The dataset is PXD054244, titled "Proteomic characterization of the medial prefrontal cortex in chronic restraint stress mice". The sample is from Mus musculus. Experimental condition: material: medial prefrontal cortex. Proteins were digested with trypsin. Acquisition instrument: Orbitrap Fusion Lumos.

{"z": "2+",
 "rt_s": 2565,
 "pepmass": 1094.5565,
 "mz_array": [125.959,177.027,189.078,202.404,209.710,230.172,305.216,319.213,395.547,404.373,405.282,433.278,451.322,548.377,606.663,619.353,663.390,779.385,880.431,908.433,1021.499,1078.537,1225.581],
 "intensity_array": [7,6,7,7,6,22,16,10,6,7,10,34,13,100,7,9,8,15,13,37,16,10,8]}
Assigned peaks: 305.216 = whole tag | 405.282 = a1 | 433.278 = b1 | 451.322 = y1 | 548.377 = y2 | 619.353 = b2 | 663.390 = y3 | 779.385 = b3 | 880.431 = a4 | 908.433 = b4 | 1021.499 = b5 | 1078.537 = b6 | 1225.581 = b7
Call: (tmtpro)-QWC(cam)EIGFQGDDPK(tmtpro)
ID confidence: firm
Alternative assignments: nothing close
Monoisotopic mass: 2187.0916 Da; Mass error: +3.1 ppm; Cleavages seen: 10 of 12; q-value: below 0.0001; Protein: ELMO domain-containing protein 1 (Elmod1, Q3V1U8); Species: Mus musculus; Neutral mass: 2187.098 Da